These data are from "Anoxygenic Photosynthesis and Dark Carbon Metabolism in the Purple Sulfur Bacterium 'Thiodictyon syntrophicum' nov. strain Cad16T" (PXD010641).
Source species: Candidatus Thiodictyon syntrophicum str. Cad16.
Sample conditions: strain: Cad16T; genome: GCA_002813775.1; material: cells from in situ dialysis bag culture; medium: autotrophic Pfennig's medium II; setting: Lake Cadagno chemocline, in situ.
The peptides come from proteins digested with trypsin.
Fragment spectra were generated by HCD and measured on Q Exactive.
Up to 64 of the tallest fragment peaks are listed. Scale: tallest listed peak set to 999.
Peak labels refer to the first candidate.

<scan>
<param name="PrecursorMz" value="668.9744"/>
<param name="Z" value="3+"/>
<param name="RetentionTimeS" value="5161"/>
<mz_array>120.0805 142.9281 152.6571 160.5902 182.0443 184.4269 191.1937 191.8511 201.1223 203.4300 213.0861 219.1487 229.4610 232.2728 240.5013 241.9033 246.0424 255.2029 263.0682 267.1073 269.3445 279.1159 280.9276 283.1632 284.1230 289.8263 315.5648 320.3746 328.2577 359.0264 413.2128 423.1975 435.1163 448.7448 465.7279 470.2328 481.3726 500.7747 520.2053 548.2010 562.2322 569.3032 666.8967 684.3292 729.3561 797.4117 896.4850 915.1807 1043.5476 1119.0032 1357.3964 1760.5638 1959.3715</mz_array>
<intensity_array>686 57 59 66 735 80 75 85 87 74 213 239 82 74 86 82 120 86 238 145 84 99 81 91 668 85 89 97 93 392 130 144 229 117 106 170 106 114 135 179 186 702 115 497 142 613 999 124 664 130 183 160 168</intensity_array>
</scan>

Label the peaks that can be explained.
m/z 413.2128: y_3 +HEK
m/z 470.2328: y_4 +G
m/z 569.3032: y_5 +V
m/z 684.3292: y_6 +D
m/z 797.4117: y_7 +I
m/z 896.4850: y_8 +V
m/z 448.7448: y_8²⁺
m/z 1043.5476: y_9 +F
m/z 729.3561: y_13²⁺
m/z 263.0682: b_2 +DM[+15.9949]
m/z 435.1163: b_4 +DG
m/z 548.2010: b_5 +L
m/z 520.2053: a_5
m/z 213.0861: int PD
m/z 267.1073: int HE
m/z 279.1159: int MF
m/z 284.1230: int PDA
m/z 423.1975: int VGHE
m/z 562.2322: int PDAMF
m/z 120.0805: imm F

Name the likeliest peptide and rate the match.
DM[+15.9949]DGLPDAMFVIDVGHEK
Posterior probability: 0.99
Also possible: nothing close

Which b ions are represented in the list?
b2, b4 and b5.

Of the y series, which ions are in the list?
y3, y4, y5, y6, y7, y8, y9 and y13.